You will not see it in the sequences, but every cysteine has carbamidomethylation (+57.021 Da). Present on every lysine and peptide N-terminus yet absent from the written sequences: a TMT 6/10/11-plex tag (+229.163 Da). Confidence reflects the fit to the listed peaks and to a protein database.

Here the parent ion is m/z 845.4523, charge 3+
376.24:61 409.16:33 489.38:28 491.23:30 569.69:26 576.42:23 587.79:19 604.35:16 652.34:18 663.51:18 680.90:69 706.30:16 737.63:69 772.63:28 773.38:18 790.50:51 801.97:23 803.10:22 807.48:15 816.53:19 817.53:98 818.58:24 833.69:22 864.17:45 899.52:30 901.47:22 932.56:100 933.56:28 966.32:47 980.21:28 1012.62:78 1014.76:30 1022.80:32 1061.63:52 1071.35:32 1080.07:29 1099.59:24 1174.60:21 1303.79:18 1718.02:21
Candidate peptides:
- ETDQMLQVLQESLGELDK (prob. 0.90)
Modified residues: only the fixed ones
Calculated monoisotopic mass: 2533.3351 Da
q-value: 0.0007
From protein: Utrophin (UTRN, P46939)
Protein positions: 1341-1358
Organism: Homo sapiens
Neutral mass: 2533.335 Da
Fragment matches: 376.24 -> y1; 491.23 -> y2; 587.79 -> b8^2; 604.35 -> y3; 680.90 -> y10^2; 772.63 -> b11^2 or y5-H2O; 790.50 -> y5; 807.48 -> b12-H2O^2; 816.53 -> b12^2; 864.17 -> b13-H2O^2; 901.47 -> b14^2; 966.32 -> b15^2; 1022.80 -> b16^2; 1071.35 -> b17-H2O^2; 1174.60 -> b8

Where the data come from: The sample was obtained from Homo sapiens. Digested with trypsin. Instrument: Orbitrap Fusion, CID. Expect fragment mass errors of up to 0.5 m/z.